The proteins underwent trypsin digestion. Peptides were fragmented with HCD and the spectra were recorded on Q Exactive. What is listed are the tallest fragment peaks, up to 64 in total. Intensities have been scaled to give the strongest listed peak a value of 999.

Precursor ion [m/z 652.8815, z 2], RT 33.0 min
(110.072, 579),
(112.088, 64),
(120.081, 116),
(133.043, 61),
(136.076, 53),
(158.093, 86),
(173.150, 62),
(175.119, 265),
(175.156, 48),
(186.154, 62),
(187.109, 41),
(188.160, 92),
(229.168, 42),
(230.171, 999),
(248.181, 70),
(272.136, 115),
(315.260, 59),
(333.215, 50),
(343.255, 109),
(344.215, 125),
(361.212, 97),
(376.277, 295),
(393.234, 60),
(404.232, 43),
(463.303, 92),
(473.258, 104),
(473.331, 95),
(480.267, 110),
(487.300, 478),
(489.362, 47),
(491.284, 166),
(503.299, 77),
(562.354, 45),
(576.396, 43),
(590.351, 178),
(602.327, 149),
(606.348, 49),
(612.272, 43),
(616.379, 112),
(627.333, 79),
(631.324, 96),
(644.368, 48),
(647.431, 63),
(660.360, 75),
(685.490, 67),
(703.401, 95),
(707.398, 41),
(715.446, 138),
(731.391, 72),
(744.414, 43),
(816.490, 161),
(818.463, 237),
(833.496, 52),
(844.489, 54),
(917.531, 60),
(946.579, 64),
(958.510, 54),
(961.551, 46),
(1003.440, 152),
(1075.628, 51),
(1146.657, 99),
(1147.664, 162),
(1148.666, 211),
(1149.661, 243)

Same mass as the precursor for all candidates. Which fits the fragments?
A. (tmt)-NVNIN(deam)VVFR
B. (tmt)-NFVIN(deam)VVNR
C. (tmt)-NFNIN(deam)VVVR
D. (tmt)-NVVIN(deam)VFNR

Option B.

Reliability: secure
Peak labels:
230.171 → cleaved tag
487.300 → y(4)
175.119 → y(1)
818.463 → b(5)
590.351 → b(3)
491.284 → b(2)
602.327 → y(5)
344.215 → b(1)
120.081 → immonium F
272.136 → y(2)-NH3
158.093 → y(1)-NH3
112.088 → immonium R-NH3
917.531 → b(6)
644.368 → parent-NH3(2+)
961.551 → y(8)
562.354 → a(3)